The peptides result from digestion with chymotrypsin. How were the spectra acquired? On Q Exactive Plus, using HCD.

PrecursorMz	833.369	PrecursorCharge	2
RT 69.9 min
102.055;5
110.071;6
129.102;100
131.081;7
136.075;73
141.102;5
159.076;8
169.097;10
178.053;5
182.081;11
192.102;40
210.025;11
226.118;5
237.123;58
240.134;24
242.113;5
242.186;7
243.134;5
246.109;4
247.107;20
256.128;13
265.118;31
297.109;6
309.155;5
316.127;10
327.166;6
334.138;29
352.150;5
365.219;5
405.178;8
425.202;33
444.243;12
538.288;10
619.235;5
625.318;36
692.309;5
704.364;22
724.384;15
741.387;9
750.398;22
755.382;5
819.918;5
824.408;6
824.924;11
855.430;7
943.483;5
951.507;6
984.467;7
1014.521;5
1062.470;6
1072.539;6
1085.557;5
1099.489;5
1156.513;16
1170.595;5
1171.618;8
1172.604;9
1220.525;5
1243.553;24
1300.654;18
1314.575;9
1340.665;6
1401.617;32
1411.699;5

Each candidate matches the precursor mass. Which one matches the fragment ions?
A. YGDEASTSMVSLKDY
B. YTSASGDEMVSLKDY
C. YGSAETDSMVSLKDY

YTSASGDEMVSLKDY, candidate B. Matching b and y ions: 7 for A, 15 for B and 7 for C.

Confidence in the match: 99%
Annotated peaks: imm(E) = 102.055; int(SA-CO) = 131.081; imm(Y) = 136.075; int(SA) = 159.076; y1 = 182.081; a2 = 237.123; int(LK) = 242.186; int(SAS) = 246.109; b2-H2O = 247.107; b2 = 265.118; y2 = 297.109; b3-H2O = 334.138; b3 = 352.150; b4-H2O = 405.178; y3 = 425.202; int(SLKD) = 444.243; y4 = 538.288; y5 = 625.318; y13-H2O++ = 692.309; y6 = 724.384; y7 = 855.430; y8 = 984.467; y9 = 1099.489; y10 = 1156.513; y11 = 1243.553; y12 = 1314.575; y13 = 1401.617